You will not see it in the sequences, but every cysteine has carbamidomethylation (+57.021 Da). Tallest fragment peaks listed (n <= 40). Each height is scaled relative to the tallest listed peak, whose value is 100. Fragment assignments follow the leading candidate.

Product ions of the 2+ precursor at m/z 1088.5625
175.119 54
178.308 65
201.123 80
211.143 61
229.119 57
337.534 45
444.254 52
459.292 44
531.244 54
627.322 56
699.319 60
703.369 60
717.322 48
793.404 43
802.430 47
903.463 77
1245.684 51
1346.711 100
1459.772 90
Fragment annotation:
mz,ion
459.292,y4
703.369,y6
802.430,y7
903.463,y8
1245.684,y11
1346.711,y12
1459.772,y13
717.322,b6
201.123,y2-NH3
699.319,b6-H2O
229.119,internal VE
Potential peptides:
* WTTDNVLTTQITVEDQIAK (90%)
Formula: C95H154N24O34; Explained intensity: 62%; Neutral mass: 2175.110 Da; Order not shown by the fragments: W1-V6, T9-I11, E14-D15, Q16-K19

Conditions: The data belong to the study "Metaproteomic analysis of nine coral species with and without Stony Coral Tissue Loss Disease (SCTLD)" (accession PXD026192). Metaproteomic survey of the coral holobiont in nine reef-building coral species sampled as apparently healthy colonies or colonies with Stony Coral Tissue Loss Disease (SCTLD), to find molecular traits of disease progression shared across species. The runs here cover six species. Conditions of this sample: organism: Diploria labyrinthiformis; material: coral nubbin (tissue with skeleton). The peptides come from proteins digested with trypsin. The mass spectrometer was Orbitrap Fusion Lumos.